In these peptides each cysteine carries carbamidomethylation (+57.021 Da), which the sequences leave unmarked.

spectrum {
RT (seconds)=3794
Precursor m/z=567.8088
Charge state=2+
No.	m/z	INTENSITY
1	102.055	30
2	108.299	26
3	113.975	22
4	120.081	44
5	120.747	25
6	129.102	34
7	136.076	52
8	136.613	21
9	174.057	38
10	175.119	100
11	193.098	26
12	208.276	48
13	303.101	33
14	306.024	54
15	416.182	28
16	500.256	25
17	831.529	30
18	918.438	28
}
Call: (+26.02)-M(+15.99)ELFLAGRR (confidence 90%)
Calculated monoisotopic mass: 1133.6015 Da; Bonds covered: 4 of 8; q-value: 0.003; Observed mass: 1133.603 Da; Stretches of unproven order: F4-R8
Fragment annotation: [(175.12, "y(1)+"), (174.06, "b(1)+"), (303.10, "b(2)+"), (416.18, "b(3)+"), (102.06, "imm E"), (120.08, "imm F")]

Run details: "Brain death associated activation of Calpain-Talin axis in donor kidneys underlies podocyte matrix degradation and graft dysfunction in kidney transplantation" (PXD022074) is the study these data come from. The sample analysed here came from Homo sapiens. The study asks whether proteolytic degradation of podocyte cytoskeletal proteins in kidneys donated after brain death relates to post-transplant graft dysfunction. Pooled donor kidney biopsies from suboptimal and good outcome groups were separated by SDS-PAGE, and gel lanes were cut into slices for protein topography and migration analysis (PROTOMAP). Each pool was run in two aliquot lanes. Sample conditions: run type: fraction series; material: kidney cortex biopsy, pooled; fraction: gel slice 18. Proteins were digested with trypsin. The instrument in this experiment was Q Exactive HF.